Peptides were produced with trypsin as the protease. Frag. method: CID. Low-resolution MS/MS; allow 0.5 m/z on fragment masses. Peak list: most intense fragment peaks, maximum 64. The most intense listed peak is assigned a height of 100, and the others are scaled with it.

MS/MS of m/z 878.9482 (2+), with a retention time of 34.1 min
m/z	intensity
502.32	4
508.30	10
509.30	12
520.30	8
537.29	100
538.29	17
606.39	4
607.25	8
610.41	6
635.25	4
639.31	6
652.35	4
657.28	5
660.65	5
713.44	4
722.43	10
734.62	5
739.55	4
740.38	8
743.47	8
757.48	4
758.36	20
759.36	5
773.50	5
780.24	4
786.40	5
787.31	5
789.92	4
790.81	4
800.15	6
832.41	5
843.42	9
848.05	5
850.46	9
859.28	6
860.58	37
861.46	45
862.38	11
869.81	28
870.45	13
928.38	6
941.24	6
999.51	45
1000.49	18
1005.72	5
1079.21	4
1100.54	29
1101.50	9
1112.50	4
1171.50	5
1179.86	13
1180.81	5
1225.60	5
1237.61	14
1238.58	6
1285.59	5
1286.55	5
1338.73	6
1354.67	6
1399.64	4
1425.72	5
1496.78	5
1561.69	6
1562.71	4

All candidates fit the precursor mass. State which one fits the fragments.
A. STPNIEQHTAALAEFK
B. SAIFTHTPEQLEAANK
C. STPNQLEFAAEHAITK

Option B. The b and y ions that match come to 3 for A, 16 for B and 0 for C.

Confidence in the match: 0.99
Fragment matches:
y9	999.51
y10	1100.54
p-H2O++	869.81
b7	758.36
y9 isotope	1000.49
y11	1237.61
y10 isotope	1101.50
b7-H2O	740.38
y13++	743.47
b5	520.30
b12	1354.67
y12	1338.73
y11 isotope	1238.58
b6-H2O	639.31
y7	773.50
b11	1225.60
b14	1496.78
b6	657.28
b13	1425.72
b7 isotope	759.36
b10	1112.50
b5-H2O	502.32